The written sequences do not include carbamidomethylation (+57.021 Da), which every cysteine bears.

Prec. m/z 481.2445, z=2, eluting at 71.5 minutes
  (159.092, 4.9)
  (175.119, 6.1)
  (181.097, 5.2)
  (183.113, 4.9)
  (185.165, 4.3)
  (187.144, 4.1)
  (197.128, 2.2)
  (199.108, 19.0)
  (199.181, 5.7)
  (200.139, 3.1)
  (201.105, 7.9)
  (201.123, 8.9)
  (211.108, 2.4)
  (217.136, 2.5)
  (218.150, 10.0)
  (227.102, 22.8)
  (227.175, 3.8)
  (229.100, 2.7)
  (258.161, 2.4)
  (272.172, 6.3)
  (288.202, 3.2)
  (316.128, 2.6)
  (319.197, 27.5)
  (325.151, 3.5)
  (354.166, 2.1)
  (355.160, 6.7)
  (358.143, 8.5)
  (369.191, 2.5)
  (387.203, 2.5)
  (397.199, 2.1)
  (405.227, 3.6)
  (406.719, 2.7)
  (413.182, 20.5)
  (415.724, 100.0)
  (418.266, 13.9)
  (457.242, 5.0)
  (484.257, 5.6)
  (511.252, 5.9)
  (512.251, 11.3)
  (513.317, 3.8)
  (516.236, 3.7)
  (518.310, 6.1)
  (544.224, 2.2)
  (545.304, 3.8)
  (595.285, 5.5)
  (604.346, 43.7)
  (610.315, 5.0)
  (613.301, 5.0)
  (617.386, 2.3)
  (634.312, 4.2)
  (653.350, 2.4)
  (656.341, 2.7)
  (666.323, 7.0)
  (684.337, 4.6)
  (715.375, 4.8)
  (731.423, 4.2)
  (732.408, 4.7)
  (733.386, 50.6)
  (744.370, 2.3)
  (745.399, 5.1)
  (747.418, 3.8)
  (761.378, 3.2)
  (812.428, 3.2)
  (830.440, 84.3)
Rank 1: MPEWVTAK
Assignment confidence: high, 99%
Next best: none in contention
Formula: C44H68N10O12S
Calculated monoisotopic mass: 960.4739 Da
Error: +0.6 ppm
Source protein: Aconitate hydratase A (aco, O67656)
Species: Aquifex aeolicus
Measured neutral mass: 960.474 Da
Order not shown by the fragments: A7-K8
Annotation: 415.724 (y7++) | 830.440 (y7) | 733.386 (y6) | 604.346 (y5) | 319.197 (y3) | 227.102 (int. PE) | 413.182 (int. PEW) | 199.108 (int. PE-CO) | 418.266 (y4) | 512.251 (int. PEWV) | 218.150 (y2) | 201.123 (y2-NH3) | 358.143 (b3) | 201.105 (a2) | 613.301 (int. PEWVT) | 159.092 (W immonium) | 715.375 (y6-H2O) | 684.337 (int. PEWVTA) | 812.428 (y7-H2O) | 200.139 (y2-H2O) | 406.719 (y7-H2O++) | 229.100 (b2) | 316.128 (int. EW) | 369.191 (int. WVT-H2O) | 387.203 (int. WVT) | 544.224 (b4)

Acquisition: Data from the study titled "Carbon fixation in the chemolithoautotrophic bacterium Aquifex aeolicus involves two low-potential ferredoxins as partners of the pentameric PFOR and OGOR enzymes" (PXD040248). The sample originates from Aquifex aeolicus. Sample details: strain: VF5; material: cells; medium: SME mineral medium with thiosulfate under H2/CO2; time: late exponential phase; extract: total protein extract (5% SDS), S-Trap digestion. Enzyme used for proteolysis: trypsin. Instrument: Q Exactive (fragmentation by HCD).